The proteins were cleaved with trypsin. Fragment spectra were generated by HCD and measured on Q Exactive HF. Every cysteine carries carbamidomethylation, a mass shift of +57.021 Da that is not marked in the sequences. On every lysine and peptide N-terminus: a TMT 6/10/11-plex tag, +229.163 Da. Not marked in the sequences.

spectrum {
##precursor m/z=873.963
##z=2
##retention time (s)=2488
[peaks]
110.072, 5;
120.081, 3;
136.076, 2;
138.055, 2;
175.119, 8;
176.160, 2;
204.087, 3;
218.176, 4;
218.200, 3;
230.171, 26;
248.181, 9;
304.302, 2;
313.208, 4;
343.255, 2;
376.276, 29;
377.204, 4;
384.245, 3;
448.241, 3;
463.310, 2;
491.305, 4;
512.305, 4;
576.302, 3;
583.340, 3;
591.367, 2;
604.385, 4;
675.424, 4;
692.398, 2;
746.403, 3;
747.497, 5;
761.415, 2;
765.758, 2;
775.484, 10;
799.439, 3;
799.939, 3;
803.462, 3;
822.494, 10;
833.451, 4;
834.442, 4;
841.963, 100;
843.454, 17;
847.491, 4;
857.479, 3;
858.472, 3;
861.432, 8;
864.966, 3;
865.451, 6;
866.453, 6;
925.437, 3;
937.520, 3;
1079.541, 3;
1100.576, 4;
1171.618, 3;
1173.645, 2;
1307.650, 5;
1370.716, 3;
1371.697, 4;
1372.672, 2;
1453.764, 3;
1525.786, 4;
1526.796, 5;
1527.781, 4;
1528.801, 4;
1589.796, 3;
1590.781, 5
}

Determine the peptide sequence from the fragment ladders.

The neutral mass is 1745.911 Da for the 2+ precursor at m/z 873.963.

y ions, from the C-terminus, starting at water plus a proton (19.018):
y1 376.276: +357.258 = K(+229.16)
y2 491.305: +115.029 = D
y3 604.385: +113.080 = L/I
y4 675.424: +71.039 = A
y5 822.494: +147.070 = F
y6 937.520: +115.026 = D
y7 1100.576: +163.056 = Y
y8 1171.618: +71.042 = A
y10 1370.716: +199.098 = a gap that could be A + Q
Final y -> MH+: 376.20 = M(+15.99) with the terminal +229.16

We read the b series from the N-terminus, starting from a proton (1.007):
b1 377.204: +376.197 = M(+15.99) with the terminal +229.16
b2 448.241: +71.037 = A
b3 576.302: +128.061 = Q
b? 925.437: +349.135 = a gap that could be W + Y

Matched to M[+15.9949]AQAYDFALDK, 1745.906 Da calc. Caveat: nothing in these steps tells L from I.

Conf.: very strong
Peak identities:
m/z 841.963: precursor-CH4SO^2+
m/z 376.276: y1
m/z 230.171: cleaved tag
m/z 822.494: y5
m/z 861.432: b6-CH4SO
m/z 865.451: precursor-NH3^2+
m/z 1307.650: b10-CH4SO
m/z 377.204: b1
m/z 512.305: b3-CH4SO
m/z 491.305: y2
m/z 1100.576: y7
m/z 604.385: y3
m/z 675.424: y4
m/z 1370.716: y10
m/z 1171.618: y8
m/z 937.520: y6
m/z 864.966: precursor-H2O^2+
m/z 448.241: b2
m/z 583.340: b4-CH4SO
m/z 925.437: b6
m/z 746.403: b5-CH4SO
m/z 1079.541: b8-CH4SO
m/z 576.302: b3
m/z 384.245: b2-CH4SO
m/z 120.081: imm(F)
m/z 136.076: imm(Y)